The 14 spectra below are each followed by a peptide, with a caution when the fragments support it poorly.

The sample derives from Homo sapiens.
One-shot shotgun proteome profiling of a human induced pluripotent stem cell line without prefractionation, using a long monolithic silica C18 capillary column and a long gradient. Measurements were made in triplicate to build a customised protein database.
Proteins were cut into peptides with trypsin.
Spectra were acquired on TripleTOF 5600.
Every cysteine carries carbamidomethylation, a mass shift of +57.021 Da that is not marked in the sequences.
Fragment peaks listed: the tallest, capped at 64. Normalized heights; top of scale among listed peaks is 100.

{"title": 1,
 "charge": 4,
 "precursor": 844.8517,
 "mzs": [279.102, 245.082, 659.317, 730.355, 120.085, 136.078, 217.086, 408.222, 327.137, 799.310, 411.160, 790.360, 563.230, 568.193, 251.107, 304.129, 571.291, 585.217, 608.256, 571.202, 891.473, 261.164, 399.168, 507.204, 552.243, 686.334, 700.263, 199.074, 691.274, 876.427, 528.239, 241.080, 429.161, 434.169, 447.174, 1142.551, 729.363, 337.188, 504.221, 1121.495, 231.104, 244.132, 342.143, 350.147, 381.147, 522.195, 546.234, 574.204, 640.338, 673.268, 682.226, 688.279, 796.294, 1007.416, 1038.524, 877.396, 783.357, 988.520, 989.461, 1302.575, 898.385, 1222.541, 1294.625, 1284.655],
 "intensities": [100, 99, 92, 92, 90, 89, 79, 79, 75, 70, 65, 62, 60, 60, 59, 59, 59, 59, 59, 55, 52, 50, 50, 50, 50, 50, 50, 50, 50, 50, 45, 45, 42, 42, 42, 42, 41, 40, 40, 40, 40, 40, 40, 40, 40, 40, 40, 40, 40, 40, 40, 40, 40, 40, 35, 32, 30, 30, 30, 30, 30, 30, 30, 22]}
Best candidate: VYDETTVDPNDEEVAYDEATDEFASYFNK (0.60)
Peak identities: 136.078 is immonium Y | 408.222 is y3 | 790.360 is b7-H2O | 571.291 is y4 | 608.256 is b5 | 507.204 is b4 | 552.243 is y9-NH3(2+) | 876.427 is y7 | 729.363 is y6 | 244.132 is y2-NH3

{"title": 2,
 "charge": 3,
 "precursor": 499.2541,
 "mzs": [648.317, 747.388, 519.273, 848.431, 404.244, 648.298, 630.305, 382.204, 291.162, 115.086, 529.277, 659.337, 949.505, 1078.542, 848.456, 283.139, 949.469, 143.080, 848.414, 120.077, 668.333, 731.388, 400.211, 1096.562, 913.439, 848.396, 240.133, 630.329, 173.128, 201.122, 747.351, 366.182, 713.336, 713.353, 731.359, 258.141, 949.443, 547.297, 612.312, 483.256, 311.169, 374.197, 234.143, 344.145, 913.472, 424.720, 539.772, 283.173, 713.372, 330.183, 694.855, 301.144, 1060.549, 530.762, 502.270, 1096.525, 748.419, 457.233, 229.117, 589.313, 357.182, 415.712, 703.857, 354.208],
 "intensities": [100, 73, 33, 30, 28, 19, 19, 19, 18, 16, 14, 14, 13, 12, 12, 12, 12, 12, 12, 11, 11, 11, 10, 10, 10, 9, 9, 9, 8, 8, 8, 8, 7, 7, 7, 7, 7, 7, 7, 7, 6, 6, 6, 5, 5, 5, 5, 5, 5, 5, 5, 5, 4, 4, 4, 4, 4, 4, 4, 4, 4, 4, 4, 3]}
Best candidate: NPFVYKVETVGDK (0.60)
Peak identities: 648.317 is y6 | 747.388 is y7 | 519.273 is y5 | 630.305 is y6-H2O | 1078.542 is b9 | 848.456 is b7 | 120.077 is immonium F | 731.388 is b6-H2O | 400.211 is y4-H2O | 240.133 is internal TVG-H2O | 258.141 is internal TVG | 374.197 is y7(2+) | 539.772 is b9(2+) | 301.144 is y3-H2O | 1060.549 is b9-H2O | 589.313 is b10(2+)

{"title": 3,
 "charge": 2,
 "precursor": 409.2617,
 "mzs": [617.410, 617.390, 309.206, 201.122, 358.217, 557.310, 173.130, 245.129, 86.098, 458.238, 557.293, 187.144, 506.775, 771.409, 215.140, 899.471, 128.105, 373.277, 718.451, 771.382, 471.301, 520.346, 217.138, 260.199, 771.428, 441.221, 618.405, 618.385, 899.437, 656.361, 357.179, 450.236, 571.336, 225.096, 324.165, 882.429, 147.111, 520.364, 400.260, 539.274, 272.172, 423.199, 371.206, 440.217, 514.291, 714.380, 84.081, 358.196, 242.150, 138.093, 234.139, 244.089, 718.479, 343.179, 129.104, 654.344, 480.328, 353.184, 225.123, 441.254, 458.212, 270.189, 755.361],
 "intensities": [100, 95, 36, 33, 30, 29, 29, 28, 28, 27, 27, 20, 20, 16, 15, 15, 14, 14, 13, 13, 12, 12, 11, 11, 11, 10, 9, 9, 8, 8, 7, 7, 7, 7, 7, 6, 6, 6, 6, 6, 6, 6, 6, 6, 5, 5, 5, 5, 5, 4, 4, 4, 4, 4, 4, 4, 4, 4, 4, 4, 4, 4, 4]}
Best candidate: VTPFILK (0.99)
Peak identities: 617.410 is y5 | 309.206 is y5(2+) | 201.122 is b2 | 173.130 is a2 | 86.098 is immonium L/I | 373.277 is y3 | 718.451 is y6 | 520.346 is y4 | 260.199 is y2 | 147.111 is y1 | 400.260 is p-H2O(2+) | 84.081 is immonium K-NH3 | 129.104 is y1-H2O

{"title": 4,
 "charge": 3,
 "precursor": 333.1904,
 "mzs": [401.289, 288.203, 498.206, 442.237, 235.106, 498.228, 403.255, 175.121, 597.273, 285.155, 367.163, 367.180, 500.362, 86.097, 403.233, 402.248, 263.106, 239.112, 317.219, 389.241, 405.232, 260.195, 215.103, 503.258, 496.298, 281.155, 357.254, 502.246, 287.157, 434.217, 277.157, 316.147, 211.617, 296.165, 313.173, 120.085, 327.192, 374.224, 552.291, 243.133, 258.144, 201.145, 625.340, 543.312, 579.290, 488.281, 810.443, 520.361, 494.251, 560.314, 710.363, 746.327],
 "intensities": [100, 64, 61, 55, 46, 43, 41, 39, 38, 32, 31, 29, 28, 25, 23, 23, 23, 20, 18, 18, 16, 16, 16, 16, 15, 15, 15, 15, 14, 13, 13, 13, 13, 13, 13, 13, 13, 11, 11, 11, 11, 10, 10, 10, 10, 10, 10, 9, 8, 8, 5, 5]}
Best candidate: THQMVLLR (0.95)
Peak identities: 401.289 is y3 | 288.203 is y2 | 498.206 is b4 | 175.121 is y1 | 597.273 is b5 | 500.362 is y4 | 86.097 is immonium L/I | 239.112 is b2 | 327.192 is p-H2O(3+) | 201.145 is y3(2+) | 710.363 is b6

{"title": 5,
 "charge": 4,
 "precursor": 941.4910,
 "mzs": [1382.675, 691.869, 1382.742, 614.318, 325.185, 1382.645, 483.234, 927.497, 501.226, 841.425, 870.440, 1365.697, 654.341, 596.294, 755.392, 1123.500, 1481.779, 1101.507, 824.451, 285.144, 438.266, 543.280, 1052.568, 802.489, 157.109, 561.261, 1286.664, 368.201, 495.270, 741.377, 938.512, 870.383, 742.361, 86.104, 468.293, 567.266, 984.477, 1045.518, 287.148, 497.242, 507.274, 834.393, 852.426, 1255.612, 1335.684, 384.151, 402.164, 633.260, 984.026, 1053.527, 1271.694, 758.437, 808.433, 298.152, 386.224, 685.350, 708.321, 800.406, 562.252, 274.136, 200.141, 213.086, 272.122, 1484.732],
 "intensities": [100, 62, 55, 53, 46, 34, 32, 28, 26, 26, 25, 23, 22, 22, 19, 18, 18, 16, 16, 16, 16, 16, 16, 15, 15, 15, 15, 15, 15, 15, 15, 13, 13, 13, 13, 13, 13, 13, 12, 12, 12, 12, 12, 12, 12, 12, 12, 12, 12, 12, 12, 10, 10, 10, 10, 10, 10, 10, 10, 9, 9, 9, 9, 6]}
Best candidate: VGSAADIPINISETDLSLLTATVVPPSGREEPCLLK (0.60)
Peak identities: 691.869 is y12(2+) | 614.318 is b7 | 325.185 is internal PIN | 927.497 is y17(2+) | 501.226 is b6 | 870.440 is y7-H2O | 1365.697 is y12-NH3 | 596.294 is b7-H2O | 1481.779 is y13 | 824.451 is b9 | 495.270 is internal PPSGR | 938.512 is b10 | 984.026 is y18(2+)

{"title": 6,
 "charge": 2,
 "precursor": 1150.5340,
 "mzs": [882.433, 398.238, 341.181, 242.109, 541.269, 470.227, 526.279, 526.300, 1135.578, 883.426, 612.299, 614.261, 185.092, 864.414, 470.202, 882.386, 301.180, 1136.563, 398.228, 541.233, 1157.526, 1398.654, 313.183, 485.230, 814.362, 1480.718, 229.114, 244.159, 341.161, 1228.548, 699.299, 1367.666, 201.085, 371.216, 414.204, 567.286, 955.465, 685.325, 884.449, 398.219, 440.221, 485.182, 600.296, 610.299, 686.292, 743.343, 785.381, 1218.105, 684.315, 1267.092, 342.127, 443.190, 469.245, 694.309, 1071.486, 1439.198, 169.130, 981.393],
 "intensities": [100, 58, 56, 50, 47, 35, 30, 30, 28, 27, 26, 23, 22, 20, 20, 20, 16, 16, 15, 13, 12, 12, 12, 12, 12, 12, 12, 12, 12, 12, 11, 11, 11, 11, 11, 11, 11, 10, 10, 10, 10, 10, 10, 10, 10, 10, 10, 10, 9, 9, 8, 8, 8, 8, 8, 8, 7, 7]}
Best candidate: SDIGPARDANDPVDDRHAPPGK (0.60)
Peak identities: 398.238 is y4 | 541.269 is b6 | 470.227 is b5 | 883.426 is b9 | 955.465 is y18-H2O(2+)

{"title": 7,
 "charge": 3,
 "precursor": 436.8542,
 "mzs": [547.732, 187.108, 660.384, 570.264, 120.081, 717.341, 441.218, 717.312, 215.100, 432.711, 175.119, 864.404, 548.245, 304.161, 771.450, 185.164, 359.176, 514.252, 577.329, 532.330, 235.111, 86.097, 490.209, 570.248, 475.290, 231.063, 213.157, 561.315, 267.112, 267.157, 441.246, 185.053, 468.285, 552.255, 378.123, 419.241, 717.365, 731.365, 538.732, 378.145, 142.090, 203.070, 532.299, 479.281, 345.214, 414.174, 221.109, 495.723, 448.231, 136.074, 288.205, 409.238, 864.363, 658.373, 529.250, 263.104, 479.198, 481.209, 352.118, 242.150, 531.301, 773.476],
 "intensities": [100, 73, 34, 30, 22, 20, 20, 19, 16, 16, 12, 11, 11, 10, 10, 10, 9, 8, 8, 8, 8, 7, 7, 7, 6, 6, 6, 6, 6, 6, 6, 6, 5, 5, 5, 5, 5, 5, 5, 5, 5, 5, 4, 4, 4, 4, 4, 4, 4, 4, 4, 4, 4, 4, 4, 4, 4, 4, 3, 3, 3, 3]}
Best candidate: DVDDFFEHER (0.99)
Peak identities: 547.732 is y8(2+) | 187.108 is a2 | 570.264 is y4 | 120.081 is immonium F | 717.341 is y5 | 441.218 is y3 | 215.100 is b2 | 432.711 is y6(2+) | 175.119 is y1 | 864.404 is y6 | 304.161 is y2 | 359.176 is y5(2+) | 490.209 is y7(2+) | 231.063 is internal DD | 552.255 is y4-H2O | 538.732 is y8-H2O(2+) | 263.104 is internal DF | 481.209 is y7-H2O(2+)

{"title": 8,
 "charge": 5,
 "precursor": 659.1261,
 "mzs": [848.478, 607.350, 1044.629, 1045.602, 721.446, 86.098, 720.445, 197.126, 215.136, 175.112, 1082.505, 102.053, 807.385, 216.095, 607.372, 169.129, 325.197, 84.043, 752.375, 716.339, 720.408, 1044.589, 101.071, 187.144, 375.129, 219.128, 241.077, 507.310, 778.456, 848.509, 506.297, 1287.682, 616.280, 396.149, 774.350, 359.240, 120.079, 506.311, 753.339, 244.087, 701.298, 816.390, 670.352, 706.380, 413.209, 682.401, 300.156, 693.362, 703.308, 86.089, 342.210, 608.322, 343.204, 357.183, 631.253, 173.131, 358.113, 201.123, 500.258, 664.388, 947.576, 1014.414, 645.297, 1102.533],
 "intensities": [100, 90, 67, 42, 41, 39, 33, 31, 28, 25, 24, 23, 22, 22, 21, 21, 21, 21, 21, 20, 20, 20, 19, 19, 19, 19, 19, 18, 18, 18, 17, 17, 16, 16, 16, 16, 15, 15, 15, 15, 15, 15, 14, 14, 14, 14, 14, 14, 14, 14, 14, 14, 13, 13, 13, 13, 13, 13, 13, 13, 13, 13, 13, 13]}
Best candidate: LSQTSNVDKEEEAVTIEMNEPVQLTFALR (0.90)
Peak identities: 607.350 is y5 | 1044.629 is y9 | 86.098 is immonium L/I | 720.445 is y6 | 807.385 is b15-H2O(2+) | 716.339 is b13(2+) | 101.071 is immonium Q | 848.509 is y7 | 1287.682 is y11 | 359.240 is y3 | 120.079 is immonium F | 506.311 is y4 | 816.390 is b15(2+) | 413.209 is b4-NH3 | 300.156 is internal EAV | 342.210 is y3-NH3 | 173.131 is a2 | 201.123 is b2 | 947.576 is y8 | 1102.533 is b10

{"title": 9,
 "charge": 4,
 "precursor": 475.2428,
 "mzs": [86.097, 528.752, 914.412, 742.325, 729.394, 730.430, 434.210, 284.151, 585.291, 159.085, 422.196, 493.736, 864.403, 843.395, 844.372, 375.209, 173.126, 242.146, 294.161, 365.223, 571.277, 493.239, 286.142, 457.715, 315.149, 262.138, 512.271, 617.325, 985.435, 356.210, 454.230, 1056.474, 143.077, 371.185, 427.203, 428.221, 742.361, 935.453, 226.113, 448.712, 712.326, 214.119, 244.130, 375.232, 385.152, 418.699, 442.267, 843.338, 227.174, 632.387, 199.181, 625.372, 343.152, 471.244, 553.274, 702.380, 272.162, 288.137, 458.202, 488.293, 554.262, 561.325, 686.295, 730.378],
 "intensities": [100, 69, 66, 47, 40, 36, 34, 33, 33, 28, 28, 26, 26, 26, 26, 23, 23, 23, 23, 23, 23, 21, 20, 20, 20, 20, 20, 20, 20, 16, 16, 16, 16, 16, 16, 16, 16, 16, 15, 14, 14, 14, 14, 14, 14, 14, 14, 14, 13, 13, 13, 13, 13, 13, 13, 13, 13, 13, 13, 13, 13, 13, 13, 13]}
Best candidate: TSLIQWLAAATGNHCVR (0.99)
Peak identities: 86.097 is immonium L/I | 528.752 is y10(2+) | 914.412 is y8 | 729.394 is b6 | 434.210 is y3 | 585.291 is y11(2+) | 422.196 is y7(2+) | 493.736 is y9(2+)+i | 843.395 is y7 | 571.277 is y4 | 493.239 is y9(2+) | 286.142 is y4(2+) | 457.715 is y8(2+) | 742.361 is y13(2+) | 448.712 is y8-H2O(2+) | 214.119 is internal AAA | 244.130 is internal AAT | 442.267 is internal SLIQ

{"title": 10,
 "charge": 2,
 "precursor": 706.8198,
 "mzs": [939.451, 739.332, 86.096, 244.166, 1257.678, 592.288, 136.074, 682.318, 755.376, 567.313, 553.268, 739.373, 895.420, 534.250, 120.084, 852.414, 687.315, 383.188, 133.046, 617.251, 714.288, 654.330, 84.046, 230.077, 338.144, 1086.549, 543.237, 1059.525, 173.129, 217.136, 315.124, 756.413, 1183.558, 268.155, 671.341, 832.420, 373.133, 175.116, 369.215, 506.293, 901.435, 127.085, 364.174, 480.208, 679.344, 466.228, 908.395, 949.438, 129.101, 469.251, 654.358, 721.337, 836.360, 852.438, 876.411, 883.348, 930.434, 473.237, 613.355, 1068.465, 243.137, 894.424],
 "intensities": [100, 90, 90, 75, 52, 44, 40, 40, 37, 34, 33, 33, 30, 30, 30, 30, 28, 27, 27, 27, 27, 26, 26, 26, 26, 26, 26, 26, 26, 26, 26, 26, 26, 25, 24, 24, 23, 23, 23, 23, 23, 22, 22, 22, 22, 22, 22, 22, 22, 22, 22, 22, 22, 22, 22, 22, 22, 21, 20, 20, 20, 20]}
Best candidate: DNPFSLGESFGSR (0.99)
Peak identities: 939.451 is y9 | 739.332 is y7 | 86.096 is immonium L/I | 592.288 is y11(2+) | 682.318 is y6 | 553.268 is y5 | 852.414 is y8 | 230.077 is b2 | 1183.558 is y11 | 175.116 is y1 | 721.337 is y7-H2O

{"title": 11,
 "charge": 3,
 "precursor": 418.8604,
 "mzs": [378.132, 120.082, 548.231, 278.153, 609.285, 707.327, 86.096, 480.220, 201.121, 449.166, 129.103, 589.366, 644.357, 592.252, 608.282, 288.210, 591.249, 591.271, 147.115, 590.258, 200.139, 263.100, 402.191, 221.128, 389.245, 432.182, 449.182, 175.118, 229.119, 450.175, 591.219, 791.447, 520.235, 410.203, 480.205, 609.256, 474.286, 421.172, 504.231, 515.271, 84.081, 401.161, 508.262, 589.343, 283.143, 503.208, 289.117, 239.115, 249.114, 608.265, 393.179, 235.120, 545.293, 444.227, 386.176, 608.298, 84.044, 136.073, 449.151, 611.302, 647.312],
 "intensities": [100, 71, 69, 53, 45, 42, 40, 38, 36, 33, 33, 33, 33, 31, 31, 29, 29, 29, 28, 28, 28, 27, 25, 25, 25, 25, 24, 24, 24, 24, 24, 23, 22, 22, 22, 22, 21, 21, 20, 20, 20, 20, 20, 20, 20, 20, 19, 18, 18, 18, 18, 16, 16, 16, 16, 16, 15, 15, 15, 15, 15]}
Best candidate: FDDAVVQSDMK (0.99)
Peak identities: 378.132 is b3 | 120.082 is immonium F | 548.231 is b5 | 278.153 is y2 | 707.327 is y6 | 449.166 is b4 | 129.103 is y1-H2O | 591.249 is y5-NH3 | 147.115 is y1 | 590.258 is y5-H2O | 263.100 is b2 | 520.235 is a5 | 480.205 is y4 | 421.172 is a4 | 84.081 is immonium K-NH3 | 608.265 is y5 | 393.179 is y3 | 84.044 is immonium Q-NH3 | 647.312 is b6

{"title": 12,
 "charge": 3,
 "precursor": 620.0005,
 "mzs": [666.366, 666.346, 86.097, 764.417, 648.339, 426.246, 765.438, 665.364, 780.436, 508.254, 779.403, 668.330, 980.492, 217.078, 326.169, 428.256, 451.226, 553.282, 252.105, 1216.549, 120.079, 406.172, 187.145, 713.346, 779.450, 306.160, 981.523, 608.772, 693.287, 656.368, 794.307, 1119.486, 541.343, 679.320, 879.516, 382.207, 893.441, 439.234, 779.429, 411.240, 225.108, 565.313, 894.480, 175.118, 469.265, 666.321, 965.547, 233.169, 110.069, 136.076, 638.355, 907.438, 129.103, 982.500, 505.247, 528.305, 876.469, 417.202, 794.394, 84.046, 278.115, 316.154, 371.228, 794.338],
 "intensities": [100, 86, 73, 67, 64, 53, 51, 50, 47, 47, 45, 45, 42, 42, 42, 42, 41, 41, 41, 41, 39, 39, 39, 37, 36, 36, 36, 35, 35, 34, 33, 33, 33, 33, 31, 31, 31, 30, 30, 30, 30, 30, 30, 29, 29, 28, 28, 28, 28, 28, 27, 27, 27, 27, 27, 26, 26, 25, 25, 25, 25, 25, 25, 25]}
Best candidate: TLSHNLLVSEVYNQLK (0.99)
Peak identities: 666.366 is b6 | 86.097 is immonium L/I | 764.417 is y6 | 648.339 is b6-H2O | 665.364 is y5 | 980.492 is y8 | 553.282 is b5 | 406.172 is internal YNQ | 187.145 is a2 | 779.450 is b7 | 439.234 is b4 | 411.240 is a4 | 965.547 is b9 | 110.069 is immonium H | 136.076 is immonium Y | 129.103 is y1-H2O | 505.247 is internal VYNQ | 876.469 is y7-NH3 | 84.046 is immonium E-H2O | 316.154 is internal VSE | 371.228 is y3-NH3

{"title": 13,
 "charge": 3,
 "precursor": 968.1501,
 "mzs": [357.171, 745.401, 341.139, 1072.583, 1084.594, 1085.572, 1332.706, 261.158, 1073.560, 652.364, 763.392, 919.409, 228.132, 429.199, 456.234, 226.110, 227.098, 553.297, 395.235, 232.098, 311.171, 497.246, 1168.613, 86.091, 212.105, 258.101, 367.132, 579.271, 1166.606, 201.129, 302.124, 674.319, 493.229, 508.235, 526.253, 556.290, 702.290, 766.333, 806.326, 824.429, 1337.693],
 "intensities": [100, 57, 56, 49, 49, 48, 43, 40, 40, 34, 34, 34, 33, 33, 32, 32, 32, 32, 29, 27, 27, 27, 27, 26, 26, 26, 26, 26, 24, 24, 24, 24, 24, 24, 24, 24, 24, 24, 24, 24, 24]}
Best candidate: VQEVPVPNEACAYLFTPEWLQGINK (0.85)
Peak identities: 357.171 is b3 | 1084.594 is y9 | 1332.706 is y11 | 261.158 is y2 | 652.364 is b6 | 228.132 is b2 | 553.297 is b5 | 311.171 is internal VPN | 1168.613 is y10-NH3

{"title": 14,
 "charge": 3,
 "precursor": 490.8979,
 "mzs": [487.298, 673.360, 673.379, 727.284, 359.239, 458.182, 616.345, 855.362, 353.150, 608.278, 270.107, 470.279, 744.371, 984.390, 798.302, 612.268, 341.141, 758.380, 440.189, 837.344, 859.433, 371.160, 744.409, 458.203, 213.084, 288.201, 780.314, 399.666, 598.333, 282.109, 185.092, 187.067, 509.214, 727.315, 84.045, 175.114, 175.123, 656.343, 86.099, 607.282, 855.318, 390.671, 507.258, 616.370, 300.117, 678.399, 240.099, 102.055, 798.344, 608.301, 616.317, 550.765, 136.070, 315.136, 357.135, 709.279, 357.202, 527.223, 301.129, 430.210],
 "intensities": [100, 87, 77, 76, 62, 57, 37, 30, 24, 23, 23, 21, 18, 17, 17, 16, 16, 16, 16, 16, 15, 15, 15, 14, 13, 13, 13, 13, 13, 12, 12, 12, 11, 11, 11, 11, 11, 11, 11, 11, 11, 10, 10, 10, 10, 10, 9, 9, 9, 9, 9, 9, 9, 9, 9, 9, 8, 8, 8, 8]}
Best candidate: DPSASPGDAGEQAIR (0.99)
Peak identities: 487.298 is y4 | 673.360 is y6 | 727.284 is b8 | 359.239 is y3 | 458.182 is b5 | 616.345 is y5 | 855.362 is b10 | 353.150 is b4-H2O | 270.107 is internal PGD | 470.279 is y4-NH3 | 984.390 is b11 | 612.268 is b7 | 837.344 is b10-H2O | 859.433 is y8 | 371.160 is b4 | 744.409 is y7 | 213.084 is b2 | 288.201 is y2 | 780.314 is b9-H2O | 598.333 is y5-H2O | 282.109 is b3-H2O | 185.092 is a2 | 84.045 is immonium E-H2O | 656.343 is y6-NH3 | 86.099 is immonium L/I | 507.258 is y10(2+) | 300.117 is b3 | 102.055 is immonium E | 550.765 is y11(2+) | 709.279 is b8-H2O | 430.210 is y8(2+)